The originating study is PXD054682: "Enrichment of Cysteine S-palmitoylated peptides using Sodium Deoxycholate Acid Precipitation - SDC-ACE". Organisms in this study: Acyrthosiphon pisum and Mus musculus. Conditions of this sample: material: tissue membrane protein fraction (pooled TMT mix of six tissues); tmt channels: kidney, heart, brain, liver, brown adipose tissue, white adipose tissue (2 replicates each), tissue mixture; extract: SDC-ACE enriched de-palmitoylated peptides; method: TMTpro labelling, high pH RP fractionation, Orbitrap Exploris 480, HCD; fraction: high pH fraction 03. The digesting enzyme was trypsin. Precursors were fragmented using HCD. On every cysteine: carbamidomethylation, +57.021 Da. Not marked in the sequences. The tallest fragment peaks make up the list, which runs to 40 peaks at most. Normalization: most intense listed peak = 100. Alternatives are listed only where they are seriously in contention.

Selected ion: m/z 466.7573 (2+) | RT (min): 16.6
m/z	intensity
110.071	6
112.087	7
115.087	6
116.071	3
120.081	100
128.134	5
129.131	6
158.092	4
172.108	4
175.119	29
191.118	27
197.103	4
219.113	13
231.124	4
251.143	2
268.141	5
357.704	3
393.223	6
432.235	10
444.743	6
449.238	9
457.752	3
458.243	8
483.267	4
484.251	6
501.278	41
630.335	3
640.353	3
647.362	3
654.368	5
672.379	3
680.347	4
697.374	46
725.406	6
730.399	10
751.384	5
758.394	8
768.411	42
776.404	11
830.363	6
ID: FAGRPTQR - 0.99
Chemical formula: C40H65N15O11 | Precursor mass error: +1.3 ppm | Bonds covered: 5 of 7 | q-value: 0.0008 | Taxon: Mus musculus
Marked peaks:
110.071	6	unassigned
112.087	7	imm R-17
115.087	6	unassigned
116.071	3	unassigned
120.081	100	imm F
128.134	5	unassigned
129.131	6	unassigned
158.092	4	y1-17
172.108	4	unassigned
175.119	29	y1
191.118	27	a2
197.103	4	unassigned
219.113	13	b2
231.124	4	unassigned
251.143	2	y4^2
268.141	5	unassigned
357.704	3	y6^2
393.223	6	y7^2
432.235	10	b4
444.743	6	unassigned
449.238	9	unassigned
457.752	3	precursor-18^2
458.243	8	precursor-17^2
483.267	4	y4-18
484.251	6	y4-17
501.278	41	y4
630.335	3	b6
640.353	3	y5-17
647.362	3	unassigned
654.368	5	unassigned
672.379	3	unassigned
680.347	4	unassigned
697.374	46	y6-17
725.406	6	unassigned
730.399	10	a7
751.384	5	unassigned
758.394	8	b7
768.411	42	y7-17
776.404	11	unassigned
830.363	6	unassigned